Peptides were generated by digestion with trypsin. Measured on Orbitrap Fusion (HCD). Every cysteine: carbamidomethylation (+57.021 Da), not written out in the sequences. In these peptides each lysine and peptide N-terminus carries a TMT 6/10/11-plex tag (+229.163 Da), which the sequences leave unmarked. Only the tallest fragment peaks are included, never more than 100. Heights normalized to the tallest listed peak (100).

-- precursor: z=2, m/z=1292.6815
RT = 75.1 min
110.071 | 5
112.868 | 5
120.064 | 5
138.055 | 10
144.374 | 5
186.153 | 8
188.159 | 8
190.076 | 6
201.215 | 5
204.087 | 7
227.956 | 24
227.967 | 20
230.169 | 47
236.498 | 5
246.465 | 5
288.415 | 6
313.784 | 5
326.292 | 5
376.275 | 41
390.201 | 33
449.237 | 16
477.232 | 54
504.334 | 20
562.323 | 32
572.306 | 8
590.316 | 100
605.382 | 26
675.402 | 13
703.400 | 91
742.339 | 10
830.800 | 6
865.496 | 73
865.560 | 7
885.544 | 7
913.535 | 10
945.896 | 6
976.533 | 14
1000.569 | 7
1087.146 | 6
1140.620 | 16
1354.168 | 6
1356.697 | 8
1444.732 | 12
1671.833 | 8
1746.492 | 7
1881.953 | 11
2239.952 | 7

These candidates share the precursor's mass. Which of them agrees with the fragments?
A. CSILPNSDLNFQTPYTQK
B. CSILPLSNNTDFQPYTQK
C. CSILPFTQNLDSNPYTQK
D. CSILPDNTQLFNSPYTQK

B, that is, CSILPLSNNTDFQPYTQK. The counts of b and y ions that match are 9 for A, 14 for B, 9 for C and 9 for D.

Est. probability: 99%
Interpreted peaks: [(376.275, "y1 +K"), (504.334, "y2 +Q"), (605.382, "y3 +T"), (865.496, "y5 +PY"), (1140.620, "y7 +FQ"), (1356.697, "y9 +TD"), (1881.953, "y14"), (390.201, "b1 +C"), (477.232, "b2 +S"), (590.316, "b3 +I"), (703.400, "b4 +L"), (913.535, "b6 +PL"), (1000.569, "b7 +S"), (1444.732, "b11"), (976.533, "y6-17"), (572.306, "b3-18"), (449.237, "a2"), (562.323, "a3"), (675.402, "a4"), (885.544, "a6"), (230.169, "whole tag")]